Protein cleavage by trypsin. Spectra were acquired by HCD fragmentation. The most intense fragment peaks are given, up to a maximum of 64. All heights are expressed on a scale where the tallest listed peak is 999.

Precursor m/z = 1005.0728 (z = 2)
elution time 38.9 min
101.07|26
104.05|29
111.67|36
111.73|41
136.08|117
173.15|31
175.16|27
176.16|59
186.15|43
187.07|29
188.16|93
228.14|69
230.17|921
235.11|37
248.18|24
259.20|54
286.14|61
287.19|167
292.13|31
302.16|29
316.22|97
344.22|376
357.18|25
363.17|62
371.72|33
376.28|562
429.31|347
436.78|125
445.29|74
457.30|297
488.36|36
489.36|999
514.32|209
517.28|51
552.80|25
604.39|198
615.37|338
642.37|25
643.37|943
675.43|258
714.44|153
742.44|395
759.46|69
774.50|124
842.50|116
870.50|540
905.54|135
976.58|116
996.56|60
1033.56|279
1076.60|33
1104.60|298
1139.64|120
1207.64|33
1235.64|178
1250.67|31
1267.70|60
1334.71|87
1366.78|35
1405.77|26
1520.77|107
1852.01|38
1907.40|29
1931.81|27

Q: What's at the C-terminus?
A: That is lysine (K).

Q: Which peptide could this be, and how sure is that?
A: (tmt)-GGIGEVQYAMVADIK(tmt)
Conf.: 99%

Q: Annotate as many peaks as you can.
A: 101.07 -> imm. Q; 104.05 -> imm. M; 136.08 -> imm. Y; 187.07 -> int GE; 228.14 -> int VQ; 230.17 -> cleaved tag; 235.11 -> int YA; 259.20 -> a1; 286.14 -> int GEV; 287.19 -> b1; 292.13 -> int QY; 302.16 -> int AMV; 316.22 -> a2; 344.22 -> b2; 357.18 -> int EVQ; 363.17 -> int QYA; 376.28 -> y1; 429.31 -> a3; 457.30 -> b3; 489.36 -> y2; 514.32 -> b4; 604.39 -> y3; 615.37 -> a5; 643.37 -> b5; 675.43 -> y4; 714.44 -> a6; 742.44 -> b6; 774.50 -> y5; 842.50 -> a7; 870.50 -> b7; 905.54 -> y6; 976.58 -> y7; 996.56 -> parent-NH3²⁺; 1033.56 -> b8; 1104.60 -> b9; 1139.64 -> y8; 1207.64 -> a10; 1235.64 -> b10; 1250.67 -> y9-NH3; 1267.70 -> y9; 1334.71 -> b11; 1366.78 -> y10; 1520.77 -> b13

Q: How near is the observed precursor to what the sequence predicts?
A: Calc. m/z 1005.0607, error +12.0 ppm.

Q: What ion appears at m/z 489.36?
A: That peak, m/z 489.36, is y2: the last 2 residues (IK), charge 1+.